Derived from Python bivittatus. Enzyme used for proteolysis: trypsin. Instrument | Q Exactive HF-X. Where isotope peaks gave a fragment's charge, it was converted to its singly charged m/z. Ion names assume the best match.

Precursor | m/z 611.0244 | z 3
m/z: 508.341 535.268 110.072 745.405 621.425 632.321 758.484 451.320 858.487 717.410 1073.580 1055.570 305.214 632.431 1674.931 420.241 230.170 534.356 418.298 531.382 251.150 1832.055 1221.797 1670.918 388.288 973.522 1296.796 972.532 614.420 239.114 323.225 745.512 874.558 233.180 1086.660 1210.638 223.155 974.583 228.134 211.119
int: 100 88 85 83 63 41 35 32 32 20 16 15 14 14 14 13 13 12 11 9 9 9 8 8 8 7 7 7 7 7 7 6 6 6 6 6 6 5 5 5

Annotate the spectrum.
ion	m/z
y1	451.32
y2	508.34
y3	621.43
y4	758.48
y7	1086.66
y9	1296.80
b1	420.24
b2	535.27
b3	632.32
b4	745.41
b5	858.49
b6	972.53
b7	1073.58
b8	1210.64
b7-H2O	1055.57
a4	717.41
internal-TH-CO	211.12
internal-HL-CO	223.16
internal-IN	228.13
internal-TH	239.11
internal-HL	251.15
immonium H	110.07
intact tag	305.21

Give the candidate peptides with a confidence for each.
{"[TMTpro]-DDPIINTHLGK[TMTpro]": "99%"}

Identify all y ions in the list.
y1, y2, y3, y4, y7 and y9.